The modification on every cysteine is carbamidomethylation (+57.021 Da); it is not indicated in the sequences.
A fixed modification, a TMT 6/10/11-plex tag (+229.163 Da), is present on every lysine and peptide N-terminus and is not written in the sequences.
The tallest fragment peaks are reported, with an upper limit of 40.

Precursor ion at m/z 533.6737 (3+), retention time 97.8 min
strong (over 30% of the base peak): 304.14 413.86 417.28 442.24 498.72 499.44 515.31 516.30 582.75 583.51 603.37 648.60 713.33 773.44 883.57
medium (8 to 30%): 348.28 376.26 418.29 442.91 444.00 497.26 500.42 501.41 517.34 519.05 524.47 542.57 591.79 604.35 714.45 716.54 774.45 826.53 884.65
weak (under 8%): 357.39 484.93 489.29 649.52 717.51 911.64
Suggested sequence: LGLSLLGISVLER
How sure: 99%
Modified residues: only the fixed ones | Formula: C70[13C]4H132N17[15N]O20 | Matched intensity: 68% | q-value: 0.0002 | Measured neutral mass: 1597.999 Da | Order not shown by the fragments: L1-L5, E12-R13
Marked peaks: [(516.30, "y4"), (498.72, "b8(2+)"), (713.33, "b12(2+) or b5"), (648.60, "b11(2+)"), (413.86, "b6(2+)"), (603.37, "y5"), (773.44, "y7"), (417.28, "y3"), (442.24, "b7(2+)"), (304.14, "y2"), (883.57, "b7"), (774.45, "y7 iso1"), (517.34, "y4 iso1"), (542.57, "b9(2+)"), (604.35, "y5 iso1"), (716.54, "y6"), (884.65, "b7 iso1"), (418.29, "y3 iso1"), (826.53, "b6"), (717.51, "y6 iso1"), (357.39, "b5(2+)")]

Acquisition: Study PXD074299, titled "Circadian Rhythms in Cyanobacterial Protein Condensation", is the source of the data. Sample origin: Synechococcus elongatus PCC 7942 = FACHB-805. Sample conditions: strain: PCC 7942; time: dusk; extract: insoluble pellet fraction. Digest: trypsin. The fragmentation method was CID, and the measurements were made on Orbitrap Fusion Lumos. Fragments were measured at unit resolution, so match them within 0.5 m/z.